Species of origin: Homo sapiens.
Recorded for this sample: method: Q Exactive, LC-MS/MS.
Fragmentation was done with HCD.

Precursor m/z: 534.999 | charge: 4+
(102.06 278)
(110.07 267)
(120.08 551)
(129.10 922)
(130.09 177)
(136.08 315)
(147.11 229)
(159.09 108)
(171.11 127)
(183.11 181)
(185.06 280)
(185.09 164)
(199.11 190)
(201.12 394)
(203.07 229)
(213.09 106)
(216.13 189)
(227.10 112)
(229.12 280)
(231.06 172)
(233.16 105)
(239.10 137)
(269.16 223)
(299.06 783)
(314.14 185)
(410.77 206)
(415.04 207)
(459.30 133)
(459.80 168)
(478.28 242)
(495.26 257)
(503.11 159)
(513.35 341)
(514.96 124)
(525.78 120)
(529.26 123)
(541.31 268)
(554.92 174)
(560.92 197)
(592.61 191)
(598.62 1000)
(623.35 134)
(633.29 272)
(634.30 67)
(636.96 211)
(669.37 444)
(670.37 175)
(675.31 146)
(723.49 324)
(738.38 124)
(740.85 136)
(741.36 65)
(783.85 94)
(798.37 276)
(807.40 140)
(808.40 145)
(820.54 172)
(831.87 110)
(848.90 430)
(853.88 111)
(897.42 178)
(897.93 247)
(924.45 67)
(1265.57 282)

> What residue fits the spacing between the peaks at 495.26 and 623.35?
It works out to 128.09, which fits lysine (K) (residue mass 128.09).

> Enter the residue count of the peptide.
Its length is 18 residues.

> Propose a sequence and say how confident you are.
IDDPTDSKPEDWDKPEHI
How sure: 99%
Not ruled out: n/a

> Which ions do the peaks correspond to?
102.06 [imm(E)], 110.07 [imm(H)], 159.09 [imm(W)], 201.12 [a2], 229.12 [b2], 269.16 [y2], 314.14 [int. DPT], 495.26 [y4], 529.26 [int. PTDSK], 598.62 [y15(3+)], 623.35 [y5], 633.29 [y10(2+)], 636.96 [y16(3+)], 675.31 [y17(3+)], 738.38 [y6], 740.85 [y12(2+)], 798.37 [y13(2+)], 848.90 [y14(2+)], 897.42 [y15(2+)], 897.93 [y15(2+) iso1], 924.45 [y7], 1265.57 [y10]

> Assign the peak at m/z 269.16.
For m/z 269.16, the assignment is y2: the last 2 residues (HI), charge 1+.

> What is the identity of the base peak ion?
The ion y15(3+) gives the peak at m/z 598.62; it corresponds to the last 15 residues (PTDSKPEDWDKPEHI), charge 3+.

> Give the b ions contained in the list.
b2.